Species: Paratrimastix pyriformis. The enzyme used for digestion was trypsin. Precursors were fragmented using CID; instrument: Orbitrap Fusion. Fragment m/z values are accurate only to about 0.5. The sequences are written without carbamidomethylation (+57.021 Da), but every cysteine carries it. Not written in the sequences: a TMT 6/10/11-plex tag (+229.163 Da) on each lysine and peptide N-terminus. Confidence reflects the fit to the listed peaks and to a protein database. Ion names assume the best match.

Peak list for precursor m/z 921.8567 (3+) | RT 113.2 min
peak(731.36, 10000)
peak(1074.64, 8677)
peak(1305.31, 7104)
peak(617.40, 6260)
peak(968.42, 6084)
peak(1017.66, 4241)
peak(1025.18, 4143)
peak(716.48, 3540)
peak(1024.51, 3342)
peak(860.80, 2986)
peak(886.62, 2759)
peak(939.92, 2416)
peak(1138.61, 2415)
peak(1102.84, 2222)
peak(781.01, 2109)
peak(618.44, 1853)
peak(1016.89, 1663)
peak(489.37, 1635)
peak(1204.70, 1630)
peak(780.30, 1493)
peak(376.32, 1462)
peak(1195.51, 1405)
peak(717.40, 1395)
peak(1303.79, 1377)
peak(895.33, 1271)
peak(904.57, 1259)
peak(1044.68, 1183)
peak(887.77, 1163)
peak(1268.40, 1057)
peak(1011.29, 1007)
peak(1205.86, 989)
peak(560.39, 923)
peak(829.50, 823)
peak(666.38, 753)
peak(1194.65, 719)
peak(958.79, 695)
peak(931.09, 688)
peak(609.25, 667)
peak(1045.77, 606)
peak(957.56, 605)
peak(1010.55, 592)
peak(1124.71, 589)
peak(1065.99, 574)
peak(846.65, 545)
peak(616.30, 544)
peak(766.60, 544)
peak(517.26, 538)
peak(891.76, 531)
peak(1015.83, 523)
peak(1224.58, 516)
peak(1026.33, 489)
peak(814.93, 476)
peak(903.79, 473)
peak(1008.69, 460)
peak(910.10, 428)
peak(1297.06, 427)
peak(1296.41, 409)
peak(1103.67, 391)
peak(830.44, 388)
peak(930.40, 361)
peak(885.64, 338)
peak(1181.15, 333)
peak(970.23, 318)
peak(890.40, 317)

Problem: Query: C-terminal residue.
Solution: Lysine (K)

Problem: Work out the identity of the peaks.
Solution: 376.32: y(1)+ | 489.37: y(2)+ | 517.26: b(3)+ | 560.39: y(3)+ | 616.30: b(4)+ | 617.40: y(4)+ | 618.44: y(4)+ isotope | 666.38: b(8)++ | 716.48: y(5)+ | 717.40: y(5)+ isotope | 731.36: b(5)+ | 780.30: b(10)++ | 829.50: y(6)+ | 830.44: y(6)+ isotope | 860.80: b(11)++ | 886.62: y(7)+ | 887.77: y(7)+ isotope | 939.92: b(13)++ | 957.56: y(8)+ | 968.42: b(14)++ | 1016.89: y(15)++ | 1024.51: b(15)++ | 1044.68: y(9)+ | 1045.77: y(9)+ isotope | 1074.64: y(16)++ | 1102.84: b(17)++ | 1194.65: b(19)++ | 1204.70: y(10)+ | 1205.86: y(10)+ isotope | 1303.79: y(11)+

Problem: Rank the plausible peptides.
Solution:
1. SSIVDKENEVCSAGLVGALK (confidence 99%)

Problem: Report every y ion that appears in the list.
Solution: y1, y2, y3, y4, y5, y6, y7, y8, y9, y10, y11, y15 and y16.